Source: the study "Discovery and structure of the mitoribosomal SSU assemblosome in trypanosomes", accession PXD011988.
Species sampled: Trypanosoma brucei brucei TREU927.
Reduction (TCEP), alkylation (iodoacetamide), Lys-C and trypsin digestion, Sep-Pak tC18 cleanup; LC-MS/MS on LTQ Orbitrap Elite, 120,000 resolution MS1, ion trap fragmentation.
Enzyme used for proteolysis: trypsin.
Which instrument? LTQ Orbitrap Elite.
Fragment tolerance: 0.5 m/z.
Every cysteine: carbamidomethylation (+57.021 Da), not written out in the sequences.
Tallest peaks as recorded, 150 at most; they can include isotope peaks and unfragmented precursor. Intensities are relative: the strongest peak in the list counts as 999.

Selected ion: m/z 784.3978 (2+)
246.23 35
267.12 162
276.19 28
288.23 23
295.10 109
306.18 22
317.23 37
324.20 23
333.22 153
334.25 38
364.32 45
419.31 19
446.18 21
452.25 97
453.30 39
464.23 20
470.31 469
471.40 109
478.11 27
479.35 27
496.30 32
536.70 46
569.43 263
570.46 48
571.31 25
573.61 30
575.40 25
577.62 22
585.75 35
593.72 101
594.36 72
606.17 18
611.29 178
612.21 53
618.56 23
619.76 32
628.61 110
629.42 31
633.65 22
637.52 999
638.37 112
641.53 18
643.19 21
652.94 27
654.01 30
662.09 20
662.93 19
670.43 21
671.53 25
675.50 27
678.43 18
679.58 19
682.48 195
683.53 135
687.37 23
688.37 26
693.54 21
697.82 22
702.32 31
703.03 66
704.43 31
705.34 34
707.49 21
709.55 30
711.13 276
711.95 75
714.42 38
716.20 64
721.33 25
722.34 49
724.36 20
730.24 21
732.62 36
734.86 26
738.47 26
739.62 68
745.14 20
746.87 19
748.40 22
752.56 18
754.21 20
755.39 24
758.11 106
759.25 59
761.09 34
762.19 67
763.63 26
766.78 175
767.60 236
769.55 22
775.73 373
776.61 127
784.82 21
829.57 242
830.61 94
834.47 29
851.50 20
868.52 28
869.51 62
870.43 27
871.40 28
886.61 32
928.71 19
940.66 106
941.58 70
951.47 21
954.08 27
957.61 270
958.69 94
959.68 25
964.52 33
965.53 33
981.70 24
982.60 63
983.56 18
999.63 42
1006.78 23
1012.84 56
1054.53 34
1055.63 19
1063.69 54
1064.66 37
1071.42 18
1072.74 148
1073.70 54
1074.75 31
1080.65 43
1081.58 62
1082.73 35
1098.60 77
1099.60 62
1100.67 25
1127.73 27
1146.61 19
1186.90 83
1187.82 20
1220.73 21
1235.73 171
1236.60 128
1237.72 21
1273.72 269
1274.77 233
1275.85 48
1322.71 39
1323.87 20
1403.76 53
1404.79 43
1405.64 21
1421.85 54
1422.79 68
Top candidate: FFSNDQFLVHSVK, probability 99%
Mods: none
Formula: C74H106N18O20
Calculated mass: 1566.7831 Da
Precursor mass error: -1.3 ppm
Cleavages seen: 10 of 12
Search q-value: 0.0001
Precursor neutral mass: 1566.781 Da
Residues whose order the peaks leave open: S3-N4, V12-K13
Assignments: 637.52 -> y11^2+, 470.31 -> y4, 775.73 -> precursor-H2O^2+, 711.13 -> y12^2+, 957.61 -> y8, 1273.72 -> y11, 569.43 -> y5, 829.57 -> y7, 1274.77 -> y11 iso1, 682.48 -> y6, 611.29 -> b5, 1235.73 -> b10, 267.12 -> a2, 333.22 -> y3, 1072.74 -> y9, 1236.60 -> b10 iso1, 628.61 -> y11-H2O^2+, 471.40 -> y4 iso1, 295.10 -> b2, 940.66 -> y8-NH3, 452.25 -> y4-H2O, 958.69 -> y8 iso1, 830.61 -> y7 iso1, 1098.60 -> b9, 941.58 -> y8-NH3 iso1, 1081.58 -> b9-NH3, 1099.60 -> b9 iso1, 1073.70 -> y9 iso1, 612.21 -> b5 iso1, 722.34 -> b6-NH3, 570.46 -> y5 iso1, 364.32 -> b3-H2O, 1080.65 -> b9-H2O, 1322.71 -> b11, 246.23 -> y2, 1082.73 -> b9-NH3 iso1, 496.30 -> b4, 721.33 -> b6-H2O, 1323.87 -> b11 iso1